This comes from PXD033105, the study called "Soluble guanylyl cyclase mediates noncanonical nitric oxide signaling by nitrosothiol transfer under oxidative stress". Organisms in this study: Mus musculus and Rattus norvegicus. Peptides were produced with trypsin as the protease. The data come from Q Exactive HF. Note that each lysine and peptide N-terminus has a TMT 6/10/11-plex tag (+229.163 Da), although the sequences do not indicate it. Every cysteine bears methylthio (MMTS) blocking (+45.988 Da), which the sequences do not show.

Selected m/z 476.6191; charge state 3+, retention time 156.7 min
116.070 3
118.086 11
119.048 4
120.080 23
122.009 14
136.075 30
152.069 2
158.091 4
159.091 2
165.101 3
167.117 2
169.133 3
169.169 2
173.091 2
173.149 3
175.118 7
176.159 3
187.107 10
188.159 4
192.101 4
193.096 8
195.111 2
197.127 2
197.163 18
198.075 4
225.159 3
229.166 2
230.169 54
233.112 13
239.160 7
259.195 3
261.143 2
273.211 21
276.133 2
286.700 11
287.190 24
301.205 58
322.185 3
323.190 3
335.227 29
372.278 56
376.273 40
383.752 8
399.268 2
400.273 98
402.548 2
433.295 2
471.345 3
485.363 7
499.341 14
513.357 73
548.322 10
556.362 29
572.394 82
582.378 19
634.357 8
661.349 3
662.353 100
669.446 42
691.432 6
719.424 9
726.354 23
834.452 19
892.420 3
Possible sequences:
1) AVLCPPPVK	firm
Mods: only the fixed ones | Calculated mass: 1426.8446 Da | Precursor error: -6.4 ppm | Matched intensity: 66% | Bond coverage: 7 of 8 | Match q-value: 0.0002 | Observed mass: 1426.835 Da | Residues the ladder does not order: P7-V8
Assigned peaks:
116.070 3 unknown
118.086 11 unknown
119.048 4 unknown
120.080 23 unknown
122.009 14 unknown
136.075 30 unknown
152.069 2 unknown
158.091 4 unknown
159.091 2 unknown
165.101 3 unknown
167.117 2 internal PP-CO
169.133 3 internal PV-CO
169.169 2 unknown
173.091 2 unknown
173.149 3 unknown
175.118 7 unknown
176.159 3 unknown
187.107 10 unknown
188.159 4 unknown
192.101 4 unknown
193.096 8 unknown
195.111 2 internal PP
197.127 2 internal PV
197.163 18 unknown
198.075 4 unknown
225.159 3 unknown
229.166 2 unknown
230.169 54 intact tag
233.112 13 unknown
239.160 7 unknown
259.195 3 unknown
261.143 2 unknown
273.211 21 a1
276.133 2 unknown
286.700 11 y3^2+
287.190 24 unknown
301.205 58 b1
322.185 3 unknown
323.190 3 unknown
335.227 29 y4^2+
372.278 56 a2
376.273 40 y1
383.752 8 y5^2+
399.268 2 unknown
400.273 98 b2
402.548 2 unknown
433.295 2 unknown
471.345 3 unknown
485.363 7 a3
499.341 14 unknown
513.357 73 b3
548.322 10 unknown
556.362 29 unknown
572.394 82 y3
582.378 19 unknown
634.357 8 a4
661.349 3 unknown
662.353 100 b4
669.446 42 y4
691.432 6 unknown
719.424 9 unknown
726.354 23 unknown
834.452 19 unknown
892.420 3 unknown